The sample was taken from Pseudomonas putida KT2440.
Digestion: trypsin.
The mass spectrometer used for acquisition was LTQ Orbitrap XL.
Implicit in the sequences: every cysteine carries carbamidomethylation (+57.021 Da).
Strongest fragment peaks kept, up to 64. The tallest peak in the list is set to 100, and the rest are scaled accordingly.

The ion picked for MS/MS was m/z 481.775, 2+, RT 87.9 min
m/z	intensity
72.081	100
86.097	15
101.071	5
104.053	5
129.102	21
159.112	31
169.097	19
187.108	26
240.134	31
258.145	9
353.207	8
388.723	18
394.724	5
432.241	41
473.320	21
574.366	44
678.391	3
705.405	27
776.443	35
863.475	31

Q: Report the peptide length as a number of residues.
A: The peptide is 9 residues long.

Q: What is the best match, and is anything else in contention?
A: VSAMTGLRK [confident, 99%]

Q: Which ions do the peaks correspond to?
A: 72.081 V immonium, 86.097 L/I immonium, 104.053 M immonium, 129.102 y1-H2O, 159.112 a2, 169.097 b2-H2O, 187.108 b2, 240.134 b3-H2O, 258.145 b3, 353.207 y6^2+, 388.723 y7^2+, 432.241 y8^2+, 473.320 y4, 574.366 y5, 705.405 y6, 776.443 y7, 863.475 y8

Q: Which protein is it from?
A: Large ribosomal subunit protein uL10 (rplJ, Q88QP3), residues 35 to 43.

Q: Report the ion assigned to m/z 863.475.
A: m/z 863.475 corresponds to y8, i.e. the last 8 residues (SAMTGLRK), charge 1+.

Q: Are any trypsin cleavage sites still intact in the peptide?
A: Total missed: 1 (after R8).